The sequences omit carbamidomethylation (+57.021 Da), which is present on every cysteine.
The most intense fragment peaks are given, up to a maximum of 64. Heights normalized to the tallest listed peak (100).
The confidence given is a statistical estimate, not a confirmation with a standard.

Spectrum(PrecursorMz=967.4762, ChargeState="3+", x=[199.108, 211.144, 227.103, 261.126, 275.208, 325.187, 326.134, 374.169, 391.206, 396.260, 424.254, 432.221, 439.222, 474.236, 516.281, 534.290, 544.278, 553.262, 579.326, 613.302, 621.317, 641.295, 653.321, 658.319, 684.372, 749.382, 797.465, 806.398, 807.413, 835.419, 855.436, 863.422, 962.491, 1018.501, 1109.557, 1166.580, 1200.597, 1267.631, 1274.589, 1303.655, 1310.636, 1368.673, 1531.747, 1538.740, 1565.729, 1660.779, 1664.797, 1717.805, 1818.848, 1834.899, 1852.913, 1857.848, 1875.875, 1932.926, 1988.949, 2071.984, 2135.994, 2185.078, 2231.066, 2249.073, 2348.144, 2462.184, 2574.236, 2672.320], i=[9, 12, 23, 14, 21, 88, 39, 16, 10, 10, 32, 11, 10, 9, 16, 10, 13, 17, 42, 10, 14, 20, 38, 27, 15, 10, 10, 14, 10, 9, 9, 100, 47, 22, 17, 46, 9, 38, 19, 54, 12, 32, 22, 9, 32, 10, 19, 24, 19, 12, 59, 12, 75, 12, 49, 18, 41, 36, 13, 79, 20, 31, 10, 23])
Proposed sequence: [Acetyl]-GEPLNVLM[Oxidation]IGTGEYTTGFVGGGASGSDKK 90%
Mods: acetylation on the N-terminus and oxidation on M8 | Molecular formula: C125H198N32O45S | Source protein: Gfo/Idh/MocA-like oxidoreductase N-terminal domain-containing protein (BJF96_g6071, A0A2J8C1F0) | Location: 2-30 | Measured neutral mass: 2899.407 Da | Stretches of unproven order: G1-E2, G22-A23, G25-D27
Ions assigned:
275.208  y2
534.290  y5
621.317  y6
749.382  y8
806.398  y9
863.422  y10
962.491  y11
1109.557  y12
1166.580  y13
1267.631  y14
1368.673  y15
1531.747  y16
1660.779  y17
1717.805  y18
1818.848  y19
1875.875  y20
1988.949  y21
2135.994  y22
2249.073  y23
2348.144  y24
2462.184  y25
2672.320  y27
326.134  b3
439.222  b4
553.262  b5
516.281  y5-18
1857.848  y20-18
2071.984  y22-64
2185.078  y23-64
2231.066  y23-18
199.108  internal-EP-28
211.144  internal-PL
227.103  internal-EP
261.126  internal-LM[Oxidation]
325.187  internal-PLN
424.254  internal-PLNV
474.236  internal-NVLM[Oxidation]
684.372  internal-PLNVLM[Oxidation]

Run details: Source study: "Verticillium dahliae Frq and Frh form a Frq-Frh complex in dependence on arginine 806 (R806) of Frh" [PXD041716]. The material is from Verticillium dahliae JR2. The sample: strain: JR2; material: mycelium; medium: simulated xylem medium; time: 2 days; extract: GFP pull-down eluate. Proteins were subjected to digestion with trypsin. Mass spectrometer used: Q Exactive HF. The peak lists were processed by MaxQuant, which moves fragments of known charge to their 1+ m/z.